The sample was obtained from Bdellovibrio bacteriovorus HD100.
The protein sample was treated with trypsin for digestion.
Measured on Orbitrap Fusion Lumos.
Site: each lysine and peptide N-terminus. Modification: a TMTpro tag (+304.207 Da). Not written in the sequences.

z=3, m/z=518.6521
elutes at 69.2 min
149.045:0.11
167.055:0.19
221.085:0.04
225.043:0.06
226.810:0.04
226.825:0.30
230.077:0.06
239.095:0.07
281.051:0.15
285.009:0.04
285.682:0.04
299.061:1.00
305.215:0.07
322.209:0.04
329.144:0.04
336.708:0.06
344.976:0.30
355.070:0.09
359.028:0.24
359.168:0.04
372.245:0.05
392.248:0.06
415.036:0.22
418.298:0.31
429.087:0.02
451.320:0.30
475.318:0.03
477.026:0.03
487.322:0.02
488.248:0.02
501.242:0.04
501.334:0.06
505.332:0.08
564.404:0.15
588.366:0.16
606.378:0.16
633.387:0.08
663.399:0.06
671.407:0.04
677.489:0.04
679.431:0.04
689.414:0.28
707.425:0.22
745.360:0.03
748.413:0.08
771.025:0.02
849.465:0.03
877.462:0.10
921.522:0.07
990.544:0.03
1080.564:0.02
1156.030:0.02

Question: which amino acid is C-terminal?
Lysine (K)

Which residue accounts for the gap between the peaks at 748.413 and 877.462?
The gap amounts to 129.049; the matching residue is glutamate (E) at residue mass 129.043.

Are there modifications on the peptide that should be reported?
No.

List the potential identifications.
  SLQDELLK 0.99

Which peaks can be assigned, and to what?
intact tag at 305.215, b1 at 392.248, y1 at 451.320, b2-H2O at 487.322, b2 at 505.332, y2 at 564.404, b3 at 633.387, y3 at 677.489, b4 at 748.413, a5 at 849.465, b5 at 877.462, b6 at 990.544

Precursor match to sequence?
The mass error is +1.5 ppm, as the calculated m/z is 518.6513.